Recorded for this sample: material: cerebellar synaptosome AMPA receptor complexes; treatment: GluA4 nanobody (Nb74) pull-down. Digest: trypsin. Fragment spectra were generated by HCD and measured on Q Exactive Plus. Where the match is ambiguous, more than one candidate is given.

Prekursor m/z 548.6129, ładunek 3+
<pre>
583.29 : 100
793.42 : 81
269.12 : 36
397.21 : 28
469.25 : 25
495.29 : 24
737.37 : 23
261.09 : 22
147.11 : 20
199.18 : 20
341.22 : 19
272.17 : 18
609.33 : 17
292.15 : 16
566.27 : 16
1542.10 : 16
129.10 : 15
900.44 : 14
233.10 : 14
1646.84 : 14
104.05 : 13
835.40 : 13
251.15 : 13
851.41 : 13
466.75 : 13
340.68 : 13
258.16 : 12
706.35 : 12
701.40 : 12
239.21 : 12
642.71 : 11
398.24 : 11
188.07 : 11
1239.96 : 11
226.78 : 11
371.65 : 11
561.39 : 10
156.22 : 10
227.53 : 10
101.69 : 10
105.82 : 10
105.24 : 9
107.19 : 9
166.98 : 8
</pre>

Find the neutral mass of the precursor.
With 1.00728 as the proton mass, (m/z − 1.00728) × 3 = 1642.817 Da.

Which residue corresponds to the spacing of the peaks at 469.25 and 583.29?
The spacing comes out at 114.04. That corresponds to asparagine (N), residue mass 114.04.

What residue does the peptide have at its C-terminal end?
K, lysine.

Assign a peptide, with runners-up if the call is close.
RTPNNPGNPSNPGPPK - very high, 99%

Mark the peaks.
129.10 -> y1-H2O; 147.11 -> y1; 258.16 -> b2; 269.12 -> internal-NPG; 292.15 -> b5²⁺; 340.68 -> b6²⁺; 341.22 -> y3; 397.21 -> y8²⁺; 398.24 -> y4; 469.25 -> b4; 495.29 -> y5; 566.27 -> b5-NH3; 583.29 -> b5; 609.33 -> y6; 737.37 -> b7; 793.42 -> y8; 851.41 -> b8

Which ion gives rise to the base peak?
For m/z 583.29, the assignment is b5: the first 5 residues (RTPNN), charge 1+.

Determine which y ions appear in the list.
y1, y3, y4, y5, y6 and y8.

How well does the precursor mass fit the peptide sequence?
Theory gives m/z 548.6131; the error is then -0.4 ppm.

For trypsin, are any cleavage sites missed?
The enzyme failed to cut after R1, giving a count of 1.